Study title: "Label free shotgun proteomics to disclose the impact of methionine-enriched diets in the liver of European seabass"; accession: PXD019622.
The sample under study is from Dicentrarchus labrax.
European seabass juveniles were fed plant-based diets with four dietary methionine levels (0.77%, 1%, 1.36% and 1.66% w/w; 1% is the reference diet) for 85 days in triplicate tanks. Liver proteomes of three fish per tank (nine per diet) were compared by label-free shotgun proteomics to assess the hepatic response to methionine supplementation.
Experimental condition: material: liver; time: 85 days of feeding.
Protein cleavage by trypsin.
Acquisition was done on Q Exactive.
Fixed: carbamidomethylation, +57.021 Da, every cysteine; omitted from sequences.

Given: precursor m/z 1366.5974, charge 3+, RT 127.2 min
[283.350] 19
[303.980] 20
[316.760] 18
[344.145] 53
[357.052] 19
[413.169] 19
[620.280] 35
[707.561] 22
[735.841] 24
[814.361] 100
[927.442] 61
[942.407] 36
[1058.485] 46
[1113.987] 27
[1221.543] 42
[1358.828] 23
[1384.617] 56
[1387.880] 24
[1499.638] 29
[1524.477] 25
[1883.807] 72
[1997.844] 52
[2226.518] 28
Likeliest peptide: VEDFSSGSGGSNSATVYNIDINPESADYYMIGHCIDGR, 0.90
Elemental formula: C173H257N47O65S2
Mass error: +0.3 ppm
Intensity explained: 68%
Neutral mass: 4096.770 Da
Order taken from the database: V1-D3, F4-I21, P23-A26, G32-H33, C34-R38
Annotated peaks: y5 (620.280), y7 (814.361), y8 (927.442), y9 (1058.485), y10 (1221.543), y11 (1384.617), y12 (1499.638), y16 (1883.807), y16^2 (942.407), y17 (1997.844), b3 (344.145)